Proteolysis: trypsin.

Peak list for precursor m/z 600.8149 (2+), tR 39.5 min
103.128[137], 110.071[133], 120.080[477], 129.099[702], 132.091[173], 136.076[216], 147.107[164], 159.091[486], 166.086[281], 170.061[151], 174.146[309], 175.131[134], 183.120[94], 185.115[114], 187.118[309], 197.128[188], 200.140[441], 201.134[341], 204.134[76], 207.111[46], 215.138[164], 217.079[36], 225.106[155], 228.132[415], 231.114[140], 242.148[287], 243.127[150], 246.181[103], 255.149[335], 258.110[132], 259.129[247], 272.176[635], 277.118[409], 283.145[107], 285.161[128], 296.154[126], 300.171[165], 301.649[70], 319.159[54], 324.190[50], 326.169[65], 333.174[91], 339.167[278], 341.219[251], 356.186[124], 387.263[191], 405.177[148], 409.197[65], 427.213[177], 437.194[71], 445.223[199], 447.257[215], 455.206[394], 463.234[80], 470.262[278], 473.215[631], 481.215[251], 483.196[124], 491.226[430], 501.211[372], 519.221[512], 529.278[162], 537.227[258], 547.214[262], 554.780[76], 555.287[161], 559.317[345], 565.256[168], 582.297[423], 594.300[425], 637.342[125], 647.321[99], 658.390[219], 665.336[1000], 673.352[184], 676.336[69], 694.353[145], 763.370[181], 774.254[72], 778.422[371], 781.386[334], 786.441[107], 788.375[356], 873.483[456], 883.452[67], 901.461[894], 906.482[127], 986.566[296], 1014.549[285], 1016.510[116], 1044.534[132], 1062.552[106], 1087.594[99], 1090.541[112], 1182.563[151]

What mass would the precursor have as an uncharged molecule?
Computed: 1199.615 Da. Method: (m/z − 1.00728) × 2.

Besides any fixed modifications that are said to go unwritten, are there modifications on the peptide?
Nope.

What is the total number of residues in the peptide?
Residue count: 10.

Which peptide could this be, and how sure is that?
{"WLLDNSPEVK": "high, 99%"}

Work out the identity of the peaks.
m/z 901.461: y8
m/z 272.176: a2
m/z 159.091: immonium W
m/z 788.375: y7
m/z 1014.549: y9
m/z 673.352: y6
m/z 300.171: b2
m/z 246.181: y2
m/z 883.452: y8-H2O